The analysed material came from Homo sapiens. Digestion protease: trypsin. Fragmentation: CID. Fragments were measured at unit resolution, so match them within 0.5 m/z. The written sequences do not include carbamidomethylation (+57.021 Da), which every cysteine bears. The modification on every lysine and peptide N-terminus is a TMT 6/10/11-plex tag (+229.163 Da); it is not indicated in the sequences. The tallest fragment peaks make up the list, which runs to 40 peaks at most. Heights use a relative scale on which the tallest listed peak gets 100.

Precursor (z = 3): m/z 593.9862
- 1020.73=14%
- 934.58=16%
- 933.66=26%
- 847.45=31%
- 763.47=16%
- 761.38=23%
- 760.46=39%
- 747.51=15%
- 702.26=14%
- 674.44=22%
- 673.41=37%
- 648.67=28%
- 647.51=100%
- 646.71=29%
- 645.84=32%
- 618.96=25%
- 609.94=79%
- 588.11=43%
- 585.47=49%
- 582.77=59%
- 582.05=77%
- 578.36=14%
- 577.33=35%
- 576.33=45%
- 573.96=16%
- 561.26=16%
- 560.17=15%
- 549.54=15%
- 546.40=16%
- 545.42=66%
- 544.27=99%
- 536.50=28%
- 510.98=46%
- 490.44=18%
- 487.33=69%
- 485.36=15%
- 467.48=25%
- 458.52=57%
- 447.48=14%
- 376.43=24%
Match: LFSGLSVSSEGPSQR
Conf.: 99%
PTMs: only the fixed ones
Backbone bonds with an ion: 8 of 14
Protein match: Disks large-associated protein 5 (DLGAP5, Q15398)
Protein positions: 622-636
Annotation: 487.33 is y4, 544.27 is y5, 673.41 is y6, 760.46 is y7, 847.45 is y8, 573.96 is y11^2, 645.84 is y13^2, 490.44 is b2, 747.51 is b5, 933.66 is b7, 467.48 is b7^2, 1020.73 is b8, 510.98 is b8^2, 618.96 is b10^2, 647.51 is b11^2, 458.52 is b7-H2O^2, 609.94 is b10-H2O^2, 588.11 is precursor-H2O^3, 761.38 is y7 13C, 934.58 is b7 13C